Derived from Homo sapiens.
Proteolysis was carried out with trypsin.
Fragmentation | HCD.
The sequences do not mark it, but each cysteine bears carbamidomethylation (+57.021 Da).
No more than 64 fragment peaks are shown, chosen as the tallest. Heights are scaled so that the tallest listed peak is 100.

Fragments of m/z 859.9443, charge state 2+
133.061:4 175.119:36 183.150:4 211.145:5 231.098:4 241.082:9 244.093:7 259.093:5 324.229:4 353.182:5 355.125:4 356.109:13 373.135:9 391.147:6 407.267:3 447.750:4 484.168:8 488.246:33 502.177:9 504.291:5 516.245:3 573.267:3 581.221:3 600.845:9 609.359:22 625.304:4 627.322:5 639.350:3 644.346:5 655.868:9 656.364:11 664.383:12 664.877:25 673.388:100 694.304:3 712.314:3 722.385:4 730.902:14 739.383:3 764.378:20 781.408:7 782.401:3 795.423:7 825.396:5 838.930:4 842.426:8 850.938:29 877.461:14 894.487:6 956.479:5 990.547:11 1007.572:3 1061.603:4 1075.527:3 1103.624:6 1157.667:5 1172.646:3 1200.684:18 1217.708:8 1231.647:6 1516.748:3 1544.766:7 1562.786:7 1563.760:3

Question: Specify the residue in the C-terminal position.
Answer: Residue: arginine (R).

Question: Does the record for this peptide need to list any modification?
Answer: No, none.

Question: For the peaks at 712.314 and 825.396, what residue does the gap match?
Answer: Taking the difference yields 113.082, in agreement with leucine or isoleucine (L/I), residue mass 113.084.

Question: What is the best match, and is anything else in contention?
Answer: EEDQPLLIHRPSER
P(correct): 0.99

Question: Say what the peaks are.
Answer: 175.119: y1 | 183.150: int. PL-CO | 211.145: int. PL | 231.098: a2 | 241.082: b2-H2O | 244.093: int. DQ | 259.093: b2 | 324.229: int. PLL | 355.125: int. EDQ-H2O | 356.109: b3-H2O | 373.135: int. EDQ | 447.750: y7 2+ | 484.168: b4-H2O | 488.246: y4 | 502.177: b4 | 504.291: y8 2+ | 581.221: b5-H2O | 600.845: y10-NH3 2+ | 609.359: y10 2+ | 627.322: y5-NH3 | 644.346: y5 | 664.383: y11-H2O 2+ | 664.877: y11-NH3 2+ | 673.388: y11 2+ | 694.304: b6-H2O | 712.314: b6 | 722.385: y12-NH3 2+ | 730.902: y12 2+ | 764.378: y6-NH3 | 781.408: y6 | 795.423: y13 2+ | 825.396: b7 | 850.938: p-H2O 2+ | 877.461: y7-NH3 | 894.487: y7 | 990.547: y8-NH3 | 1007.572: y8 | 1103.624: y9-NH3 | 1200.684: y10-NH3 | 1217.708: y10 | 1231.647: b10 | 1544.766: b13

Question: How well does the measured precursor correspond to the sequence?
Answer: Using the theoretical m/z of 859.9446, one obtains an error of -0.4 ppm.